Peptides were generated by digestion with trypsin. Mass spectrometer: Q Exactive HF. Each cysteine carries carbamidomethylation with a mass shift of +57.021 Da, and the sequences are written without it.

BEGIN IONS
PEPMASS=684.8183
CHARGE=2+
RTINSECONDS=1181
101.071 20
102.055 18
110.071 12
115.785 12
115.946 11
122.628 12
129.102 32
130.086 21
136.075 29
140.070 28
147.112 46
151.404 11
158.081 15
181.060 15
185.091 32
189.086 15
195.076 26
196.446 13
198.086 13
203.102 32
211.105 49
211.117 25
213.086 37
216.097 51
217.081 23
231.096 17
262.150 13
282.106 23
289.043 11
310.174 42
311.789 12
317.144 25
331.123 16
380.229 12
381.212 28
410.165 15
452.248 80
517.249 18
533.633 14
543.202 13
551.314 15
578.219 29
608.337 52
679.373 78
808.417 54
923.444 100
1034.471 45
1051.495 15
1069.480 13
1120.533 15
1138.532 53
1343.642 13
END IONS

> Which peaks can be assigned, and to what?
* 147.112 = y1 +K
* 310.174 = y2 +Y
* 381.212 = y3 +A
* 452.248 = y4 +A
* 551.314 = y5 +V
* 608.337 = y6 +G
* 679.373 = y7 +A
* 808.417 = y8 +E
* 923.444 = y9 +D
* 1051.495 = y10 +Q
* 1138.532 = y11 +S
* 231.096 = b2 +ET
* 129.102 = y1-H2O
* 130.086 = y1-NH3
* 1034.471 = y10-NH3
* 517.249 = y10-H2O^2
* 213.086 = b2-H2O
* 543.202 = b5-H2O
* 102.055 = a1
* 203.102 = a2
* 189.086 = int. TS
* 198.086 = int. SQ-H2O
* 216.097 = int. SQ
* 317.144 = int. TSQ
* 331.123 = int. SQD
* 101.071 = immonium Q
* 136.075 = immonium Y

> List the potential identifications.
#1 ETSQDEAGVAAYK (confidence 99%)